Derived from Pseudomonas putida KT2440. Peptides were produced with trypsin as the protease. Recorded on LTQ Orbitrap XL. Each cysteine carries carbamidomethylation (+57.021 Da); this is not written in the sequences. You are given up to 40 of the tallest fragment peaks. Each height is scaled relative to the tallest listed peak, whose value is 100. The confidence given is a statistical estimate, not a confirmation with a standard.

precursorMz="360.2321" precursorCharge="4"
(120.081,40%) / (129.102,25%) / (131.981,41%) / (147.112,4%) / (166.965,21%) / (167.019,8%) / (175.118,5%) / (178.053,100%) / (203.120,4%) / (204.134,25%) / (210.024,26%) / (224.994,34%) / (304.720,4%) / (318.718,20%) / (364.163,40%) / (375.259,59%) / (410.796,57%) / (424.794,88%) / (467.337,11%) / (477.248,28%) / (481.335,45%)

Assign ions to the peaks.
m/z 424.794: b(7)^2
m/z 375.259: b(6)^2
m/z 481.335: b(8)^2
m/z 364.163: y(3)
m/z 477.248: y(4)
m/z 129.102: y(1)-H2O
m/z 204.134: y(2)
m/z 318.718: b(5)^2
m/z 175.118: b(4)^3
m/z 147.112: y(1)

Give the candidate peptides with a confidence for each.
RLRPLLVLLCGK
Estimated confidence: confident
Alternative assignments: none close

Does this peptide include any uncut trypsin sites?
After R1; 1 in total.

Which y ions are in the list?
y1, y2, y3 and y4.

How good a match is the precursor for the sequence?
m/z calculated: 360.2326. Resulting error: -1.4 ppm.

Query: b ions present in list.
b4, b5, b6, b7 and b8.